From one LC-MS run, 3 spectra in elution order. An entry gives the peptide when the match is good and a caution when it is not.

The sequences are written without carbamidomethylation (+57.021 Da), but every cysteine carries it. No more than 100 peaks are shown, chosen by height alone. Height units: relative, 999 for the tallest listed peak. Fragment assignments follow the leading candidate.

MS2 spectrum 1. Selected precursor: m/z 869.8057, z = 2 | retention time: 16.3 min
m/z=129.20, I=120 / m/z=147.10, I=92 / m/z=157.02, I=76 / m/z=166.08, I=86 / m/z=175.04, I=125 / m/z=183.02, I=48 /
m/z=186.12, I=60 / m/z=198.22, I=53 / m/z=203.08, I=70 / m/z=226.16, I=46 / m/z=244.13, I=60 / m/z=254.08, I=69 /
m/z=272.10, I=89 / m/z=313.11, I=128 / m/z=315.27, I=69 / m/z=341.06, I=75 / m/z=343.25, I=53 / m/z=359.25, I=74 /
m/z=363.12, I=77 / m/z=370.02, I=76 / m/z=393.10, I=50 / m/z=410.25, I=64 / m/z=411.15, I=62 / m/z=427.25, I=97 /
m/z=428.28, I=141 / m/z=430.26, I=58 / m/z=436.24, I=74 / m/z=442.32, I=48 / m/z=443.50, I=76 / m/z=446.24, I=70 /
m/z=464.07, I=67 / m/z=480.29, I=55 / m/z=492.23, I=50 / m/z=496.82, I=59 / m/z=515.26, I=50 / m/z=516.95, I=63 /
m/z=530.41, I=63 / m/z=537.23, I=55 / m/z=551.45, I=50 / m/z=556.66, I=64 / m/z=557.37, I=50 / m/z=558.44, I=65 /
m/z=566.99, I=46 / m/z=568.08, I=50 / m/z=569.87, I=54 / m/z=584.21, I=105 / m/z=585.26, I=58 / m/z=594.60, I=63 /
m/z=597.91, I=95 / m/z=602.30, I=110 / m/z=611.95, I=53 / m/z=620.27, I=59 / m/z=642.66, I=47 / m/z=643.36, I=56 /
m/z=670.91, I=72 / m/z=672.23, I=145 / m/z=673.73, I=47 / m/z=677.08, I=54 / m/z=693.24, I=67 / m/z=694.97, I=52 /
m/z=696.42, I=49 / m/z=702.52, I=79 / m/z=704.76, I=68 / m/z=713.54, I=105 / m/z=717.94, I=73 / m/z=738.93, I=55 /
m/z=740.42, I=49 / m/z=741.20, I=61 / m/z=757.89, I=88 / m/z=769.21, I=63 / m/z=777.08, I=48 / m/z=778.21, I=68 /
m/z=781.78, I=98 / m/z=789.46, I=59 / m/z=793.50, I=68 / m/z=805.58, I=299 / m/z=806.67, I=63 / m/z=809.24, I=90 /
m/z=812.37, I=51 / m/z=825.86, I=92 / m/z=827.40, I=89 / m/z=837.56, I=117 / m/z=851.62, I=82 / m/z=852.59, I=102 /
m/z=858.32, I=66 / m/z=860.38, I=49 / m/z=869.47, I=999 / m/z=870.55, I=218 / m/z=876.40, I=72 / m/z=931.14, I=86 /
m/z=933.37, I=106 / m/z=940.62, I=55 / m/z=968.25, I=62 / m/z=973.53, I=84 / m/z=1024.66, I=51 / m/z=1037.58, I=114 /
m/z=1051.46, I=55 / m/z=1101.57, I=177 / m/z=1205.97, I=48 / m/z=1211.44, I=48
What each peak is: no assignments
Call: no peptide assigned

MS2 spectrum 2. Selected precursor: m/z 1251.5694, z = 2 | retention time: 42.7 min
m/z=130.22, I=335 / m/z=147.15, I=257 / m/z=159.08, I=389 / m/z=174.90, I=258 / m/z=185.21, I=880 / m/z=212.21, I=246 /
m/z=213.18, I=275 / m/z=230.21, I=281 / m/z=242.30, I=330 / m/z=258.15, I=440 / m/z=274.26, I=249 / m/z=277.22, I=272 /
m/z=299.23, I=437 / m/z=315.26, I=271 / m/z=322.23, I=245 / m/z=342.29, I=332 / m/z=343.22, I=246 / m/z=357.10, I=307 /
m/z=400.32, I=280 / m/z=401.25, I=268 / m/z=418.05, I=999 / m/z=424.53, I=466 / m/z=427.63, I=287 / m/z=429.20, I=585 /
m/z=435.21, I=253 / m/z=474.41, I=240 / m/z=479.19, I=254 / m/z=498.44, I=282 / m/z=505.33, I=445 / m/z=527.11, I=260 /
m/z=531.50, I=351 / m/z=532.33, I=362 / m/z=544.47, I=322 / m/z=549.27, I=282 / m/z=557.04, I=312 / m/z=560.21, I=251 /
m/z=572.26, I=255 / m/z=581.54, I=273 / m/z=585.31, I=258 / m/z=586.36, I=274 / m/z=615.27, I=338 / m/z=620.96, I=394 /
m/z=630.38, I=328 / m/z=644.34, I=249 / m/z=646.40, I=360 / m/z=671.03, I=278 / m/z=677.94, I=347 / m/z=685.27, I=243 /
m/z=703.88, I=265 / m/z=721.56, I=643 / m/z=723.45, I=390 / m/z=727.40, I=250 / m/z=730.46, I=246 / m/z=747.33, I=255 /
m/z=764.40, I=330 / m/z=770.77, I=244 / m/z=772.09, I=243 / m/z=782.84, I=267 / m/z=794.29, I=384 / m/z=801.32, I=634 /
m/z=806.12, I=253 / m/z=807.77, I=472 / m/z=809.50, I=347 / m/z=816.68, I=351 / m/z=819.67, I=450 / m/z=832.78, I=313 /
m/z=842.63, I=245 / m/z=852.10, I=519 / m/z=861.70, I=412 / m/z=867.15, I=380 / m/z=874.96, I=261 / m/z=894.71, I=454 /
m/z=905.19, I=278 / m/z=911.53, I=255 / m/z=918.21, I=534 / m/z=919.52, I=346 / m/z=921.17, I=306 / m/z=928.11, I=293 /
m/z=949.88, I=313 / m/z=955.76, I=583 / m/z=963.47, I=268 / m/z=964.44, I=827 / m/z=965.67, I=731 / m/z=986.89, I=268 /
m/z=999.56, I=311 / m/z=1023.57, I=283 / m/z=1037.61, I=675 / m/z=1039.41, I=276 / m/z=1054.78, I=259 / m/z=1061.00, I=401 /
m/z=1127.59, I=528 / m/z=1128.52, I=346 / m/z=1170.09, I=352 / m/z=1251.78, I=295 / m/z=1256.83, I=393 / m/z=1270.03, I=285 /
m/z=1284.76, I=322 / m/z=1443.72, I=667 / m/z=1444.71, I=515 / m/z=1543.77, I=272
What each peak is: no assignments
Call: unassigned

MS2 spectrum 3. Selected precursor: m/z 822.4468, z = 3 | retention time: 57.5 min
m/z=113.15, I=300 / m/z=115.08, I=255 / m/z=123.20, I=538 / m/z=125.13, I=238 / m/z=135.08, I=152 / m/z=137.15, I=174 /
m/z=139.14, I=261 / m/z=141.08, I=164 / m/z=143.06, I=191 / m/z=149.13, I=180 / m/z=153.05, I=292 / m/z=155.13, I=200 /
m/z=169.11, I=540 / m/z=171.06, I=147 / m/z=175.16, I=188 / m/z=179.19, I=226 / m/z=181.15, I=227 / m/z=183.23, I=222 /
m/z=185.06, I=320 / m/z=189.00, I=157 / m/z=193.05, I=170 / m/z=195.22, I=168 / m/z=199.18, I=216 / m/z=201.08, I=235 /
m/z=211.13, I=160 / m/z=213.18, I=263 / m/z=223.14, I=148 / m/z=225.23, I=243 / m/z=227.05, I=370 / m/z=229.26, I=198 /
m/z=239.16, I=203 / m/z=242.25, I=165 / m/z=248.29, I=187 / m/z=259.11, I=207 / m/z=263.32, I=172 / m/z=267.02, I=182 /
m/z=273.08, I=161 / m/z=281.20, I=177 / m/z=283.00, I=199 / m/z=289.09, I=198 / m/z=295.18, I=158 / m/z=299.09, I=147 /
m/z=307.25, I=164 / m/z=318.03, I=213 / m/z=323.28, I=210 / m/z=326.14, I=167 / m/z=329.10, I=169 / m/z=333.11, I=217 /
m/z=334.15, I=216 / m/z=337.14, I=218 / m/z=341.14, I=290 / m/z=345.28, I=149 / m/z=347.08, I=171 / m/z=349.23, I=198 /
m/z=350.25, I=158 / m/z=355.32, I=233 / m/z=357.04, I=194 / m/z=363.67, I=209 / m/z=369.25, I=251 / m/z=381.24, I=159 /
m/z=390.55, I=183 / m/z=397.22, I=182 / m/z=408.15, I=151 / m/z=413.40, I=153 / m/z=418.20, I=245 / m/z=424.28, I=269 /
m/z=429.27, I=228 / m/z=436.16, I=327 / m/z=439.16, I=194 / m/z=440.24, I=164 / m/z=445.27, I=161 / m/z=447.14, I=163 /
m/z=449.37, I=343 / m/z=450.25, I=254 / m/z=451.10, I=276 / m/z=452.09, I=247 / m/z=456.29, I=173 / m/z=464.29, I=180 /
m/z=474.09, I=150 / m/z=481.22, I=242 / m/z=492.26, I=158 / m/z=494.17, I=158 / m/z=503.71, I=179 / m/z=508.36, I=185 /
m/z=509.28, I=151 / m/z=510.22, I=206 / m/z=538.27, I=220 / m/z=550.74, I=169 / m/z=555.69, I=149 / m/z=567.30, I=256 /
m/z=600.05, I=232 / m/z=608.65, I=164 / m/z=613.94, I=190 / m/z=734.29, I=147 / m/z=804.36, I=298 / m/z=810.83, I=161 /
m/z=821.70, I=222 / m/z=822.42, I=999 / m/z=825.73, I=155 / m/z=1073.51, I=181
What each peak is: no assignments
Call: no confident match

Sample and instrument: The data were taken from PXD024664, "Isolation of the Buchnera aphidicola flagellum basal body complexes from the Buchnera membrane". The biological source of the sample is Buchnera aphidicola str. APS (Acyrthosiphon pisum). Experimental condition: strain: APS (symbiont of Acyrthosiphon pisum); material: Buchnera cells isolated from pea aphids; host: Acyrthosiphon pisum line LSR1, 4th instar. Proteins were proteolysed with trypsin. Measurements were performed with Orbitrap Fusion as the instrument. Fragment masses are of low resolution, good to about 0.5 m/z.